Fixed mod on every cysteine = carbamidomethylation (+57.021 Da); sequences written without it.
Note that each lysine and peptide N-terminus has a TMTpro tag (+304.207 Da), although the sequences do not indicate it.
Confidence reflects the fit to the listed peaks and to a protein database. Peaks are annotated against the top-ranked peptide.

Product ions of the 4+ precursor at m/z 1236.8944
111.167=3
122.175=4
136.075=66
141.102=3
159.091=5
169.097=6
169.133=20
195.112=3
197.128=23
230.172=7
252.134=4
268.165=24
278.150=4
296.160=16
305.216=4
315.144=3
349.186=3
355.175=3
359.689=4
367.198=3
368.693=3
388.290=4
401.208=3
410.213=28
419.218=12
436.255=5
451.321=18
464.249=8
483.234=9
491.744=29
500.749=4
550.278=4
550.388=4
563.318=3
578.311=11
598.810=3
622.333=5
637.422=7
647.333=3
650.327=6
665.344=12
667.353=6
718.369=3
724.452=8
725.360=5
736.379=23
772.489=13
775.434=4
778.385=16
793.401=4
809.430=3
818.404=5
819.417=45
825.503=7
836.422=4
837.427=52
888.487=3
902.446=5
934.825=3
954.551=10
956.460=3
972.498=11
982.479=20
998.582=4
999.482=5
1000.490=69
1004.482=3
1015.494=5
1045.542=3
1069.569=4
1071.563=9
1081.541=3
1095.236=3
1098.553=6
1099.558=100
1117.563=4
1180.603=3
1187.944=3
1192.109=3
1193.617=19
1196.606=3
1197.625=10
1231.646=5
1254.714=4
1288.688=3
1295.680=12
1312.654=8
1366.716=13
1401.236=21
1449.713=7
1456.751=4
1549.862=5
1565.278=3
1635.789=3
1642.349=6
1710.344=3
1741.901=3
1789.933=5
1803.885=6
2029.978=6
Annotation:
451.321  y(1)
550.388  y(2)
637.422  y(3)
724.452  y(4)
825.503  y(5)
954.551  y(6)
1069.569  y(7)
1197.625  y(8)
1312.654  y(9)
1449.713  y(10)
725.360  y(10)^2
1635.789  y(11)
818.404  y(11)^2
1803.885  y(13)
902.446  y(13)^2
2029.978  y(15)
1015.494  y(15)^2
1231.646  y(16)^2
1401.236  y(19)^2
1642.349  y(23)^2
1095.236  y(23)^3
1789.933  y(26)^2
1193.617  y(26)^3
578.311  b(3)
665.344  b(4)
736.379  b(5)
837.427  b(6)
1000.490  b(7)
1099.558  b(8)
1196.606  b(9)
1295.680  b(10)
1366.716  b(11)
1180.603  y(8)-17
1456.751  y(20)-17^2
647.333  b(4)-18
718.369  b(5)-18
819.417  b(6)-18
982.479  b(7)-18
1081.541  b(8)-18
809.430  a(6)
972.498  a(7)
1071.563  a(8)
141.102  internal AP-28
169.097  internal AP
169.133  internal VP-28
195.112  internal PP
197.128  internal VP
268.165  internal PVA
278.150  internal PPT-18
296.160  internal PPT
315.144  internal WQ
355.175  internal PAW
367.198  internal APPT
464.249  internal PPTPA
483.234  internal PAWQ
563.318  internal PVAPPT
650.327  internal PPTPAW
772.489  internal PEIK
998.582  internal PEIKPE
136.075  immonium Y
159.091  immonium W
305.216  whole tag
Candidate peptides:
#1 GSESATYVPVAPPTPAWQPEIKPEPAWHDQDETSSVK - 0.99
Mods: only the fixed ones; Elemental formula: C205[13C]21H342N48[15N]6O69; Monoisotopic mass: 4943.5439 Da; Intensity explained: 79%; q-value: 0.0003; Protein: La-related protein 1 (LARP1, Q6PKG0); Taxon: Homo sapiens; Precursor neutral mass: 4943.548 Da; Order taken from the database: G1-E3, P12-T14, P15-Q18, P19-I21, P23-E24, P25-A26

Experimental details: Sampled organism(s): Homo sapiens. Sample details: material: cells. The proteins had been digested by trypsin. Fragmentation was carried out by HCD.